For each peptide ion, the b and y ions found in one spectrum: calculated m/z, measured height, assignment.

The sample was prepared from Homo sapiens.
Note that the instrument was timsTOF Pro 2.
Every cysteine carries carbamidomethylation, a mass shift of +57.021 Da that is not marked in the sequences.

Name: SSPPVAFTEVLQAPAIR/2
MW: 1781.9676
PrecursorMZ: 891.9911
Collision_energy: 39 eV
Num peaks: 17
288.20 655 y2
369.18 999 b4
456.29 433 y4
468.25 577 b5
527.33 633 y5
539.28 755 b6
655.39 588 y6
686.35 599 b7
768.47 721 y7
787.40 522 b8
867.54 710 y8
996.58 611 y9
1015.51 555 b10
1097.63 122 y10
1128.59 455 b11
1244.70 222 y11
1256.65 588 b12

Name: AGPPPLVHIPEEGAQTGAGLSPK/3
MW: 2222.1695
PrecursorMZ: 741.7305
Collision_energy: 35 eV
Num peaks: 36
244.17 300 y2
323.17 289 b4
331.20 175 y3
385.22 218 b8++
429.74 360 y9++
444.28 420 y4
493.77 240 y11++
501.30 60 y5
558.29 513 y12++
619.33 628 b12++
629.36 470 y7
632.38 273 b7
647.84 410 b13++
671.34 502 y14++
683.36 251 b14++
727.88 251 y15++
730.41 355 y8
747.39 120 b15++
769.44 257 b8
796.41 251 y16++
797.91 371 b16++
826.43 235 b17++
858.47 251 y9
861.94 235 b18++
882.52 284 b9
929.51 224 y10
951.01 126 y19++
986.53 262 y11
990.51 235 b21++
999.54 999 y20++
1048.06 388 y21++
1076.57 136 y22++
1108.61 71 b11
1115.57 240 y12
1237.66 224 b12
1341.66 295 y14

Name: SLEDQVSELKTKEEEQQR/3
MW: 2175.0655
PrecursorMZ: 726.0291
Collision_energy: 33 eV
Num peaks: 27
201.12 367 b2
330.17 235 b3
431.24 83 y3
445.19 284 b4
473.73 371 y7++
524.26 223 y8++
560.28 189 y4
573.25 155 b5
644.85 477 y10++
672.32 197 b6
679.86 265 b12++
689.32 307 y5
709.37 348 y11++
744.38 340 b13++
752.88 303 y12++
759.35 272 b7
802.42 473 y13++
818.36 276 y6
866.45 519 y14++
888.39 223 b8
923.96 704 y15++
946.46 38 y7
988.48 999 y16++
1045.02 223 y17++
1047.51 159 y8
1175.60 166 y9
1358.72 166 b12

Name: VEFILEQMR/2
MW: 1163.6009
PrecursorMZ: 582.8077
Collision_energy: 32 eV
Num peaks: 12
229.12 187 b2
306.16 88 y2
376.19 571 b3
434.22 240 y3
489.27 164 b4
563.26 416 y4
602.35 125 b5
676.34 999 y5
731.40 58 b6
789.43 670 y6
936.50 859 y7
1065.54 198 y8

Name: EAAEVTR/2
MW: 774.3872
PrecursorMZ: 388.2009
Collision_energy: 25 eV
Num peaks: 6
276.17 331 y2
375.24 999 y3
504.28 447 y4
575.31 662 y5
601.28 161 b6
646.35 186 y6